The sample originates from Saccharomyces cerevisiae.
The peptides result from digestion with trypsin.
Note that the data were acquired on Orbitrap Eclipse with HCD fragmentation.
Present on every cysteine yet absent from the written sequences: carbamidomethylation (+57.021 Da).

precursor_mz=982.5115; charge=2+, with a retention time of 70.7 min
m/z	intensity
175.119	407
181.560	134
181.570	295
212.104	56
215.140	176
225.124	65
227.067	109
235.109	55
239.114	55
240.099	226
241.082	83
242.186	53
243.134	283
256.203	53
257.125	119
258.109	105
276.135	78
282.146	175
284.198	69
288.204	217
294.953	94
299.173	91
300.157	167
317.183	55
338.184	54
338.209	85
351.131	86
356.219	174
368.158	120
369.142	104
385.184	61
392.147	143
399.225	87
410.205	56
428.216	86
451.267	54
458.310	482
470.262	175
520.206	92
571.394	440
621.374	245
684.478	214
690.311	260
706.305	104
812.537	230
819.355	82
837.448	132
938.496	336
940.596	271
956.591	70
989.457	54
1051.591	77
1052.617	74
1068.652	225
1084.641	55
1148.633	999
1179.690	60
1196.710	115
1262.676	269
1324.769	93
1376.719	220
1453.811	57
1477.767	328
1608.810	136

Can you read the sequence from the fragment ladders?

Precursor at m/z 982.5115 and 2+, hence neutral mass 1963.008 Da.

Take water plus a proton (19.018) as the start and read the y series from the C-terminus:
y1 175.119: +156.101 = R
y2 338.184: +163.065 = Y
y3 451.267: +113.083 = L/I
y? 621.374: +170.107 = a gap that may be A + V, or G + L/I (this step gives no order)
y? 837.448: +216.074 = a gap that may be D + T, or E + S (this step gives no order)
y? 938.496: +101.048 = T
y? 1148.633: +210.137 = a gap that may be L/I + P (this step gives no order)
y? 1262.676: +114.043 = N
y? 1376.719: +114.043 = N
y? 1477.767: +101.048 = T
y? 1608.810: +131.043 = M
Final y -> MH+: 355.21 = an open gap

b series, reading in from the N-terminus, initial value a proton (1.007):
b2 243.134: +242.127 = a gap that may be E + L/I, or K + N (this step gives no order)
b3 356.219: +113.085 = L/I

Reading, N- to C-terminus: {242.127}LMTNN{210.137}T{216.074}{170.107}LYR (unresolved stretches are given as masses). Read L as L or I.

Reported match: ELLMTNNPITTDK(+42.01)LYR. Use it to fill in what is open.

242.127: EL, 242.127 by calculation
210.137: PI, 210.137 by calculation
216.074: TD, 216.075 by calculation
170.107: K(+42.01), 170.106 by calculation
The whole peptide comes to 1963.008 Da, against 1963.008 measured.

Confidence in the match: very strong, 99%
Identified fragments:
mz,ion
175.12,y1
215.14,a2
225.12,b2-H2O
243.13,b2
338.18,y2
338.21,b3-H2O
356.22,b3
399.23,int(DK(+42.01)L)
451.27,y3
621.37,y4
837.45,y6
938.50,y7
1148.63,y9
1262.68,y10
1376.72,y11
1477.77,y12
1608.81,y13